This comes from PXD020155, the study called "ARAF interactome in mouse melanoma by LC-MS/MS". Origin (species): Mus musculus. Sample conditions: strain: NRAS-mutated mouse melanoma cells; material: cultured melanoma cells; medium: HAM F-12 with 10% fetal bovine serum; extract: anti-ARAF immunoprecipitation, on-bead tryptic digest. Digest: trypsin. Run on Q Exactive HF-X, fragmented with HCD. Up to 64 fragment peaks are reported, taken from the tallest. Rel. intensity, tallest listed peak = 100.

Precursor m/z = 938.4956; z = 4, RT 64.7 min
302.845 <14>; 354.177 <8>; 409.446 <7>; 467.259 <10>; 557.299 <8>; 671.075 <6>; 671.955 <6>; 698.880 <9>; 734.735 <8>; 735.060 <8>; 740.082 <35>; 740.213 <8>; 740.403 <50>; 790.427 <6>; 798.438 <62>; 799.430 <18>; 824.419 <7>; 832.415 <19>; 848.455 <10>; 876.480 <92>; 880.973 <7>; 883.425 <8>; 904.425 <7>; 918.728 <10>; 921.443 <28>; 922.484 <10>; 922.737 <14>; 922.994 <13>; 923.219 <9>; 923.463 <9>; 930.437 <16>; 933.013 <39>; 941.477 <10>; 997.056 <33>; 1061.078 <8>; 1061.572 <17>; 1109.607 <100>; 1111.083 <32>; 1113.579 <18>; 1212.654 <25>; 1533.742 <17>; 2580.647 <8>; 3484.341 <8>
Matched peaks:
y15²⁺	798.44
y17²⁺	876.48
y18²⁺	933.01
y19²⁺	997.06
y20²⁺	1061.08
y21²⁺	1109.61
y21³⁺	740.08
b7	832.42
b10	1113.58
b10²⁺	557.30
b11	1212.65
b14	1533.74
PQQ internal	354.18
PQQI internal	467.26
y20²⁺ 13C	1061.57
Candidate sequences:
- LEGEFKQPIAVSSM[Oxidation]PQQIGVPTSSLTQVVHSAGRR (high, 90%)
Chemical formula: C162H268N48O52S | Error: +0.3 ppm | Bond coverage: 9 of 34 | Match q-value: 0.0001 | Protein match: Serine/threonine-protein kinase WNK1 (Wnk1, P83741) | Position in protein: 1218-1252 | Measured neutral mass: 3749.953 Da | Residues the ladder does not order: L1-Q7, P8-A10, S12-M14, G19-V20, P21-R35